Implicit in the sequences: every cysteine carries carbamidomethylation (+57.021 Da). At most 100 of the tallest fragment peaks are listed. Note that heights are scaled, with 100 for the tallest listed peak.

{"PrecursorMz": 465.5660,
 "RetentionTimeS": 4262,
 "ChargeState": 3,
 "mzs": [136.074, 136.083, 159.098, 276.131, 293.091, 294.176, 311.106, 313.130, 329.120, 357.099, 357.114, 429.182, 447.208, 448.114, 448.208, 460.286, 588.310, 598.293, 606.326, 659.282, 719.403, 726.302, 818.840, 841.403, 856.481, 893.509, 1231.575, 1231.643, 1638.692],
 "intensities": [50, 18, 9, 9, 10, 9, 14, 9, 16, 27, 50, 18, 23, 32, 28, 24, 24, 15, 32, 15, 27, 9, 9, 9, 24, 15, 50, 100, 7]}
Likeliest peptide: YGGNFHIAGSPFK
Match confidence: highly likely
Other candidates: nothing close
Modifications: none
Elemental formula: C66H91N17O17
Theoretical neutral mass: 1393.6779 Da
Precursor mass error: -1.2 ppm
Cleavages seen: 5 of 12
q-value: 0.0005
Protein match: Filamin-A (D915_003281, A0A4E0RHS8)
Position in protein: 2477-2489
Neutral mass: 1393.676 Da
Fragment assignments: [(136.074, "immonium Y"), (294.176, "y2+"), (588.310, "y6-H2O+"), (606.326, "y6+"), (719.403, "y7+"), (856.481, "y8+"), (1231.575, "b12-NH3+"), (1231.643, "y12+")]

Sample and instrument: This one is from Fasciola hepatica. Sample details: material: extracellular vesicles from excretory-secretory products; time: adult stage, 5 h culture; extract: gravity flow dialysis isolation. Protein digestion was performed with trypsin.